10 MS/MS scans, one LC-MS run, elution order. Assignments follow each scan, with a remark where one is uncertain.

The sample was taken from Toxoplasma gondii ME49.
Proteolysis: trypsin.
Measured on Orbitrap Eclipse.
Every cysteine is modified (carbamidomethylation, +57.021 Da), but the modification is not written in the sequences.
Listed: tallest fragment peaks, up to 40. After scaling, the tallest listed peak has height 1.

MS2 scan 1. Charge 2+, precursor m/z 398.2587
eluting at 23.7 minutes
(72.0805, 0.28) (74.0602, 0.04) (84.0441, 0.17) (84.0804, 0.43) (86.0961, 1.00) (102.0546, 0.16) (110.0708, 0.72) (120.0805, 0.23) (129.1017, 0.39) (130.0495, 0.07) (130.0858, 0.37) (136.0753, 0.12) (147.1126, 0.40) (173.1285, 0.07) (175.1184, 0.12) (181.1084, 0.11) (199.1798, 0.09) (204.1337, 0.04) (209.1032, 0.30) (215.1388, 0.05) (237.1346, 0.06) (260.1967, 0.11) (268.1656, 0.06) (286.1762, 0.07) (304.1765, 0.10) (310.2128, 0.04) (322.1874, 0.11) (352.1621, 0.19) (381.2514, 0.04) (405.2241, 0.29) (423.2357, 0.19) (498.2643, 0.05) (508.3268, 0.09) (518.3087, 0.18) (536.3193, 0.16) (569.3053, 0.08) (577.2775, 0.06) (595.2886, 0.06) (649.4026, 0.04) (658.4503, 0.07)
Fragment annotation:
imm(T) 74.0602
imm(K-NH3) 84.0804
imm(L/I) 86.0961
imm(H) 110.0708
y1-H2O 129.1017
y1-NH3 130.0858
y1 147.1126
a2 181.1084
b2 209.1032
internal LT 215.1388
y2 260.1967
internal ALT-H2O 268.1656
internal ALT 286.1762
b3-H2O 304.1765
b3 322.1874
b4-H2O 405.2241
b4 423.2357
a5 508.3268
b5-H2O 518.3087
b5 536.3193
b6 649.4026
y6 658.4503
Leading candidate: HALTLLK - 99%
Share of listed intensity explained: 73%
Residues whose order the peaks leave open: none

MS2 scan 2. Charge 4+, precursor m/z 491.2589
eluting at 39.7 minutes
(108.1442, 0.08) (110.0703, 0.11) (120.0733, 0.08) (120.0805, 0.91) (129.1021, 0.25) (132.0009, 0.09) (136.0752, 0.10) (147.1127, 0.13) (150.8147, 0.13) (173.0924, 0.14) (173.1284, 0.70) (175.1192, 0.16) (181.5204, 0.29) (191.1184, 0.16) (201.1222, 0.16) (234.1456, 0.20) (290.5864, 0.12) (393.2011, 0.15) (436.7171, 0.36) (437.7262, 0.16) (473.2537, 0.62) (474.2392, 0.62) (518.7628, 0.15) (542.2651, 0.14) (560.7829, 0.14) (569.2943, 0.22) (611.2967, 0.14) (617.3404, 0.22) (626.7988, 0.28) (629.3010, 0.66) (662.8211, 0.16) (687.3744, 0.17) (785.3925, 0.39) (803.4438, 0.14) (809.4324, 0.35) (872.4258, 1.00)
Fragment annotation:
imm(H) 110.0703
a2 173.1284
y1 175.1192
b2 201.1222
y7²⁺ 393.2011
y8²⁺ 436.7171
y4 542.2651
y5-H2O 611.2967
b6-H2O 617.3404
y5 629.3010
y7 785.3925
b8 803.4438
y8 872.4258
Leading candidate: SLPHSLPASTVSGVSTHER - 90%
Share of listed intensity explained: 44%
Residues whose order the peaks leave open: S1-L2, P3-A8, S9-V11, G13-V14, T16-E18

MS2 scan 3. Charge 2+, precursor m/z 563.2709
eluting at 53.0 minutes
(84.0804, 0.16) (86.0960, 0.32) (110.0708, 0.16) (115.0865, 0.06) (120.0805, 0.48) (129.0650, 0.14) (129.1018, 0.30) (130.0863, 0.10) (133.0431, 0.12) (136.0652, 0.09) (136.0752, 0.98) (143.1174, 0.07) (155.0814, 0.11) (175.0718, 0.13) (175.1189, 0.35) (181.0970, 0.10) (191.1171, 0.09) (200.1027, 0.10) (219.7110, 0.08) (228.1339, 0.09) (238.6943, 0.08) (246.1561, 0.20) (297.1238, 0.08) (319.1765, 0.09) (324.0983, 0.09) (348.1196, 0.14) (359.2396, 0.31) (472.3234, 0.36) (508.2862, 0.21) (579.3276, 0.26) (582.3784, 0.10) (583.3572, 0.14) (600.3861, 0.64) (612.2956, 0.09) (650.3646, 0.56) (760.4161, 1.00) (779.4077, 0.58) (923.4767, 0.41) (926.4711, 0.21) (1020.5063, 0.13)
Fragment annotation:
imm(L/I) 86.0960
imm(C(cam)) 133.0431
imm(Y) 136.0752
a2 175.0718
y1 175.1189
y2 246.1561
b3-H2O 348.1196
y3 359.2396
y4 472.3234
y5-NH3 583.3572
y5 600.3861
y6 760.4161
y7 923.4767
Leading candidate: DSYCQLLAR - 99%
Share of listed intensity explained: 52%
Residues whose order the peaks leave open: D1-S2
Likely co-fragmented peptide: AGAFEAAGLYR (2+), giving b2 129.0650, b3 200.1027, y4 508.2862, y5 579.3276, y6 650.3646, y7 779.4077, y8 926.4711

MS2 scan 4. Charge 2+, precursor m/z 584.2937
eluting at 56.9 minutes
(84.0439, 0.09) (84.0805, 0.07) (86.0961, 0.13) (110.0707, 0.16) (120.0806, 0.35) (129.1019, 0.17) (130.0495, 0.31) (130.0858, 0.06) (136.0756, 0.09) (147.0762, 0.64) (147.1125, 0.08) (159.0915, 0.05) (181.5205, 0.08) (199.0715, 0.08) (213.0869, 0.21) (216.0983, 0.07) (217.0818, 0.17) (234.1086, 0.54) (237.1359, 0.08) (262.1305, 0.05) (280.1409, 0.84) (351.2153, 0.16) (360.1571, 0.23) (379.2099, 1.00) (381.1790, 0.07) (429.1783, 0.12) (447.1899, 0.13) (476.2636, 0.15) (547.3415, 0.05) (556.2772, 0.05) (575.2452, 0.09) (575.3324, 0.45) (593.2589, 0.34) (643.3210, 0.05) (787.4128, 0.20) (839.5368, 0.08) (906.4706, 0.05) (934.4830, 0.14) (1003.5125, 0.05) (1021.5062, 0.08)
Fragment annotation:
imm(Q-NH3) 84.0439
imm(H) 110.0707
imm(F) 120.0806
y1-NH3 130.0495
y1 147.0762
internal PD 213.0869
y2-H2O 216.0983
y2-NH3 217.0818
y2 234.1086
internal HV 237.1359
b3-H2O 262.1305
b3 280.1409
a4 351.2153
internal PDF 360.1571
b4 379.2099
y3 381.1790
internal PDFS 447.1899
b5 476.2636
a6 547.3415
internal PVPDF 556.2772
y5-H2O 575.2452
b6 575.3324
y5 593.2589
b8 787.4128
b9 934.4830
b10-H2O 1003.5125
b10 1021.5062
Leading candidate: AAHVPVPDFSQ - 99%
Share of listed intensity explained: 86%
Residues whose order the peaks leave open: A1-H3, P7-D8

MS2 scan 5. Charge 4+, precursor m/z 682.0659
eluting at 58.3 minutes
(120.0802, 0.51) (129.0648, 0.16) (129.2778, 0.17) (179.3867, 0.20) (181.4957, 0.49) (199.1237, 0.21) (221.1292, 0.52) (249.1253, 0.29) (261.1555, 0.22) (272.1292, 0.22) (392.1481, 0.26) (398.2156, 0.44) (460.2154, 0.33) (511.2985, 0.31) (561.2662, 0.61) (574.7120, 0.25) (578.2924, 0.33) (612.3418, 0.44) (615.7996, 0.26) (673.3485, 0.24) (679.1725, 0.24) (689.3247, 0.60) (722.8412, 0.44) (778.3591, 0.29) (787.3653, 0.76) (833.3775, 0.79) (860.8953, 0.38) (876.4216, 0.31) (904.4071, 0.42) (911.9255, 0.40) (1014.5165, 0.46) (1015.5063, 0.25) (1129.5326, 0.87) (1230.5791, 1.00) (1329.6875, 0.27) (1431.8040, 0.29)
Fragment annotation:
imm(F) 120.0802
internal GA 129.0648
internal TF-CO 221.1292
internal TF 249.1253
y2 261.1555
b5-H2O²⁺ 272.1292
internal FED 392.1481
y3 398.2156
b4 460.2154
y4 511.2985
b5 561.2662
y5 612.3418
y10²⁺ 615.7996
b6 689.3247
y12²⁺ 722.8412
y13-H2O²⁺ 778.3591
y13²⁺ 787.3653
b8 833.3775
y14²⁺ 860.8953
a9 876.4216
b9 904.4071
y8 1014.5165
y9 1129.5326
y10 1230.5791
Leading candidate: SRDTTQSGATFEDVTDECLTLHNK - 99%
Share of listed intensity explained: 76%
Residues whose order the peaks leave open: S1-T4, S7-G8, D13-V14, E17-L19, N23-K24

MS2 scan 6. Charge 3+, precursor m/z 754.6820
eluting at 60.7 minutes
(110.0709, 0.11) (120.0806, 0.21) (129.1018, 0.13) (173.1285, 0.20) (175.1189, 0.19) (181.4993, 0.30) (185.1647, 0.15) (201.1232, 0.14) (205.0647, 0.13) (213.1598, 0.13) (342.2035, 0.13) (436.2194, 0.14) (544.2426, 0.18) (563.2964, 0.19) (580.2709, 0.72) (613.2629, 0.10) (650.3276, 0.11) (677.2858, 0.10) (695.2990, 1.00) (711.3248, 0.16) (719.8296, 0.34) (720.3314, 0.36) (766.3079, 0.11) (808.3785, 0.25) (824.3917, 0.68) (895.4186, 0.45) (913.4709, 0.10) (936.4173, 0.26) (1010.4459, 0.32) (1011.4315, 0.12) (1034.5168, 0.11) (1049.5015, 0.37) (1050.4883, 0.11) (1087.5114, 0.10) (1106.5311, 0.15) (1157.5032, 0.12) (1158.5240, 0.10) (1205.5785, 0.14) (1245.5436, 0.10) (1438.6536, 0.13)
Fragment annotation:
imm(H) 110.0709
imm(F) 120.0806
internal SL-CO 173.1285
y1 175.1189
internal SL 201.1232
y4 436.2194
internal PPSFD 544.2426
internal PGSHLA 563.2964
y6 580.2709
y7-H2O 677.2858
y7 695.2990
y14-NH3²⁺ 711.3248
y14²⁺ 719.8296
y14²⁺ M+1 720.3314
y8 808.3785
b9 824.3917
y9 895.4186
y10 1010.4459
b12-H2O 1087.5114
y11 1157.5032
y14 1438.6536
Leading candidate: SSSPGSHLAPPSFDSLDGSSSSR - 90%
Share of listed intensity explained: 68%
Residues whose order the peaks leave open: S1-A9, P10-S12, G18-S19

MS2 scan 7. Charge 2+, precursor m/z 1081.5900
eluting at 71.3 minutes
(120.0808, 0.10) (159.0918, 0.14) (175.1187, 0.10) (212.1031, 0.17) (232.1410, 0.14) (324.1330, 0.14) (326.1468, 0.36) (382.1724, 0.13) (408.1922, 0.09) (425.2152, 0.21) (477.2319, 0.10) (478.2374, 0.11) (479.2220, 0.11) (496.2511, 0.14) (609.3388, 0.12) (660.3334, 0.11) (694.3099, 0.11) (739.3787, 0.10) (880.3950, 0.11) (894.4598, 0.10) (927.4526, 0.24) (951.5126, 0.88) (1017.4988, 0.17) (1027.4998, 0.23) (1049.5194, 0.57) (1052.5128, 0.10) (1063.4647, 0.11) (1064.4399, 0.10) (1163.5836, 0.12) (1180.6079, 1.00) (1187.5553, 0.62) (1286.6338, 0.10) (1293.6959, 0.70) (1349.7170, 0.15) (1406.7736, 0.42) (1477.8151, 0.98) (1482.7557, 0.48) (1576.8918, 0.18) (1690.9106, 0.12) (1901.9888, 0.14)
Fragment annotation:
imm(F) 120.0808
internal PN 212.1031
internal PNN 326.1468
internal PNNV 425.2152
internal PNNVA 496.2511
internal PNNVAI 609.3388
b7-NH3 739.3787
y18-NH3²⁺ 894.4598
y10 927.4526
y19²⁺ 951.5126
y12-NH3 1163.5836
y12 1180.6079
y13 1293.6959
y14 1406.7736
y15 1477.8151
y16 1576.8918
y17 1690.9106
y19 1901.9888
Leading candidate: FLPNNVAILPRPPGSGQGAEK - 90%
Share of listed intensity explained: 60%
Residues whose order the peaks leave open: F1-L2, P3-N4, P10-R11, P12-K21

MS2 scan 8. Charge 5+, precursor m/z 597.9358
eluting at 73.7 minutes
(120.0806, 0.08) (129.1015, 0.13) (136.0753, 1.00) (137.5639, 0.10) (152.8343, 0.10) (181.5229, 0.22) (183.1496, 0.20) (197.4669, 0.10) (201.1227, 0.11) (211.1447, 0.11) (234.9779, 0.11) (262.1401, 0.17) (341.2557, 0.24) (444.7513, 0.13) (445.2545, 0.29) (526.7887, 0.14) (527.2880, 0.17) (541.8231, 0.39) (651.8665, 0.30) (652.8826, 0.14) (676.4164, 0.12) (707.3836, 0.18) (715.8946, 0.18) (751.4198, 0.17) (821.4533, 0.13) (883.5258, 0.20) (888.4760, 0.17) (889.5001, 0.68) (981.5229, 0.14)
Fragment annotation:
y1-H2O 129.1015
imm(Y) 136.0753
internal SI 201.1227
b4-NH3²⁺ 211.1447
y2 262.1401
b3 341.2557
y10²⁺ 541.8231
y12²⁺ 651.8665
b12-NH3²⁺ 652.8826
y13-NH3²⁺ 707.3836
y13²⁺ 715.8946
y14²⁺ 751.4198
Leading candidate: KIVPSIKPEDLTYAQGYGGVRPQLIDK - 60% / another sequence or form - 40%

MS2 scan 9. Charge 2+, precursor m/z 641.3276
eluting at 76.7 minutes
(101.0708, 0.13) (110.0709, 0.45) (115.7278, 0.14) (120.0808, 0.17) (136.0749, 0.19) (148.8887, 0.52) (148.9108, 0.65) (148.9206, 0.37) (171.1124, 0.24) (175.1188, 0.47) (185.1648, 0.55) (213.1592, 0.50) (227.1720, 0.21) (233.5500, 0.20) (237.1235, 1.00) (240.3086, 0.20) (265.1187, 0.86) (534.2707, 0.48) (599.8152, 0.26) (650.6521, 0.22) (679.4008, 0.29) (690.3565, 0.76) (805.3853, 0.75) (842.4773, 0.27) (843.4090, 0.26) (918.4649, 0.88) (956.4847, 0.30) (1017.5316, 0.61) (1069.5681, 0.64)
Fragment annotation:
imm(F) 120.0808
imm(Y) 136.0749
y1 175.1188
internal VL-CO 185.1648
internal VL 213.1592
a2 237.1235
b2 265.1187
y4 534.2707
y6 690.3565
y7 805.3853
y8 918.4649
y9 1017.5316
Leading candidate: TYVLDGVPFDR - 99%
Share of listed intensity explained: 57%
Residues whose order the peaks leave open: T1-Y2, G6-V7, P8-D10

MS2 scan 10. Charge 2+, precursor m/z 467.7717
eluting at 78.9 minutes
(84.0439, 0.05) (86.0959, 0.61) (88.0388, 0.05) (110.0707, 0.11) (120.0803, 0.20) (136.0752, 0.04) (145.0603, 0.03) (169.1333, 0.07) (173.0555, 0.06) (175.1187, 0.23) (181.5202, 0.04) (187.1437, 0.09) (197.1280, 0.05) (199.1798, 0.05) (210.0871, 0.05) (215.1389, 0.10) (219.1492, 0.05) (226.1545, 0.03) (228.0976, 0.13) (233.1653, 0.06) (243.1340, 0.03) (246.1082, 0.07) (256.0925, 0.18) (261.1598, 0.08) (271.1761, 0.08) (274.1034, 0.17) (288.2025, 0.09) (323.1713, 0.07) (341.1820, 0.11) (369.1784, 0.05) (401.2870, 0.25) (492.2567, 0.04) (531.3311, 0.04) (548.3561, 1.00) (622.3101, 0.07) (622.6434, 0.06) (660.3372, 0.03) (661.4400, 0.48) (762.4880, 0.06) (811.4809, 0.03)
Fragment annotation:
imm(L/I) 86.0959
a1 88.0388
imm(F) 120.0803
a2 145.0603
b2 173.0555
y1 175.1187
internal TL-CO 187.1437
internal TL-H2O 197.1280
internal TL 215.1389
internal LF-CO 233.1653
a3 246.1082
b3-H2O 256.0925
internal LF 261.1598
y2-NH3 271.1761
b3 274.1034
y2 288.2025
b4-H2O 369.1784
y3 401.2870
y4-NH3 531.3311
y4 548.3561
y5 661.4400
y6 762.4880
Leading candidate: DGTLFLIR - 99%
Share of listed intensity explained: 79%
Residues whose order the peaks leave open: D1-G2